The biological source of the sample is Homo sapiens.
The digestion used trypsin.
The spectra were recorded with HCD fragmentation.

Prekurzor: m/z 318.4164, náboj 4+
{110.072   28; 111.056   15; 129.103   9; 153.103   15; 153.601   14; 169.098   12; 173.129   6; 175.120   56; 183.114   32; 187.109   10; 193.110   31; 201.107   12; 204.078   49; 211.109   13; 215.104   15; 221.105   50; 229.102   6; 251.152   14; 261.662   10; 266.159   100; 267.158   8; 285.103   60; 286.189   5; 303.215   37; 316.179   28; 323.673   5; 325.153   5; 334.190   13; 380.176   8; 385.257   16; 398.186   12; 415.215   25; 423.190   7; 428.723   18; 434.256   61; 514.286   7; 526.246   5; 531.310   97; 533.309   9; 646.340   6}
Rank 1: HM(+15.99)LQVDPMKR
Est. probability: 0.99
Not ruled out: -
Modifications: oxidation on M2
Elemental formula: C53H91N17O15S2
Error: +3.4 ppm
Intensity explained: 66%
Bonds covered: 8 of 9
Precursor neutral mass: 1269.636 Da
Residues the ladder does not order: H1-M2
Peaks accounted for: 110.07 is imm H | 175.12 is y1 | 187.11 is int(VD-28) | 201.11 is int(PM-28) | 215.10 is int(VD) | 221.11 is b2-64 | 229.10 is int(PM) | 266.16 is y4^2 | 285.10 is b2 | 286.19 is y2-17 | 303.22 is y2 | 323.67 is y5^2 | 334.19 is b3-64 | 380.18 is b3-18 | 398.19 is b3 | 428.72 is y7-17^2 | 434.26 is y3 | 514.29 is y4-17 | 526.25 is b4 | 531.31 is y4 | 646.34 is y5